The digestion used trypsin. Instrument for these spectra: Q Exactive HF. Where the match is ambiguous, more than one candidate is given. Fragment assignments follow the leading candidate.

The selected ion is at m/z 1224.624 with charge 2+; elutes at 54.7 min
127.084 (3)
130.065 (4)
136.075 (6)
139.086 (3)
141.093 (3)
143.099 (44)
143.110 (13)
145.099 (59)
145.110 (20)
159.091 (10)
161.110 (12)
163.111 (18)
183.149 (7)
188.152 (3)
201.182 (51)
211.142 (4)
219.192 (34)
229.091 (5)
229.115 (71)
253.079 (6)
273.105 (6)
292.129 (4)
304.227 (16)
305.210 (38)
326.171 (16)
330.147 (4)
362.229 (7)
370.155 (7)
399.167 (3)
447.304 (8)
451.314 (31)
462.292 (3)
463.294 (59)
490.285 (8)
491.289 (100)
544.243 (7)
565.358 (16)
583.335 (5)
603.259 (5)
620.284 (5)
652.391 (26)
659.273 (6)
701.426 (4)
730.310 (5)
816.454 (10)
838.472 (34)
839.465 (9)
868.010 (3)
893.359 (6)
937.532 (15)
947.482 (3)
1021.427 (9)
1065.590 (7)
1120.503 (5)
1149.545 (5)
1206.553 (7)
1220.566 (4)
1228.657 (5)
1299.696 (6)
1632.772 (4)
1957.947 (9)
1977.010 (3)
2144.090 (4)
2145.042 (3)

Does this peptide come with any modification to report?
Yes, namely an iTRAQ 8-plex tag on the N-terminus and an iTRAQ 8-plex tag on K15.

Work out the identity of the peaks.
451.314	y1
565.358	y2
652.391	y3
838.472	y4
937.532	y5
1065.590	y6
1228.657	y7
1299.696	y8
1632.772	y11
1957.947	y14
491.289	b1
701.426	b3
816.454	b4
947.482	b5
1149.545	b7
1220.566	b8
463.294	a1
326.171	int. PLD
544.243	int. PLDMS
136.075	imm(Y)
159.091	imm(W)
305.210	whole tag

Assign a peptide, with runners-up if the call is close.
[+304.2054]-WPLDMSDAYQVWSNK[+304.2054]
Assignment confidence: 99%

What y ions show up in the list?
y1, y2, y3, y4, y5, y6, y7, y8, y11 and y14.

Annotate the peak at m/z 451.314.
The ion y1 accounts for m/z 451.314: the last residue (K), charge 1+.